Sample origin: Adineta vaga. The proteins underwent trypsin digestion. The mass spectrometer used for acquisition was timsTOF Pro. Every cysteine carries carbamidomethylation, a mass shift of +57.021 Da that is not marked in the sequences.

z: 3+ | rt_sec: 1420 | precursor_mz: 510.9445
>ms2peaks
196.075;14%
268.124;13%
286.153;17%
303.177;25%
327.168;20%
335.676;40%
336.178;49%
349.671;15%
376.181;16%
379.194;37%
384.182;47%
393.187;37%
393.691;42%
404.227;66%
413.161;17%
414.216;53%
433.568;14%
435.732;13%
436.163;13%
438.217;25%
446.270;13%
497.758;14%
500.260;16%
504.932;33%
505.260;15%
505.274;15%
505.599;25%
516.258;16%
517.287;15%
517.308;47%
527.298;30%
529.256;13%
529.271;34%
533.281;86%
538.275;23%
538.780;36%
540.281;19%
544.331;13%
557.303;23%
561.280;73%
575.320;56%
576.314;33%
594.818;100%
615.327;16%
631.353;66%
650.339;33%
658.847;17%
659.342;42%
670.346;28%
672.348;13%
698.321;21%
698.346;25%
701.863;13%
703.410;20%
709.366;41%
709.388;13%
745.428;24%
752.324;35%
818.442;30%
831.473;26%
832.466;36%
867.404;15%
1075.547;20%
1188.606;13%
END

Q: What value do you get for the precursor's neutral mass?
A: Computed: 1529.812 Da. Method: (m/z − 1.00728) × 3.

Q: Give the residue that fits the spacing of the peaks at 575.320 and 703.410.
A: The match is lysine (K): gap 128.090, residue mass 128.095.

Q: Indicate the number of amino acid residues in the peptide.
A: Residues: 13.

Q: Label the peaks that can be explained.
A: y4 (446.27), y5 +E (575.32), y6 +K (703.41), y7 +D (818.44), y9 +EQ (1075.55), y9++ (538.28), y10 +L (1188.61), y10++ (594.82), y11++ +Q (658.85), y12++ +T (709.37), y5-H2O (557.30), y9-H2O++ (529.27), y11-NH3++ (650.34), b12-NH3++ (670.35), precursor-H2O+++ (504.93), precursor-NH3+++ (505.26), precursor-NH3+++ 13C (505.60)

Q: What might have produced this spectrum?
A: LTQLEQDKESAIR - high, 99%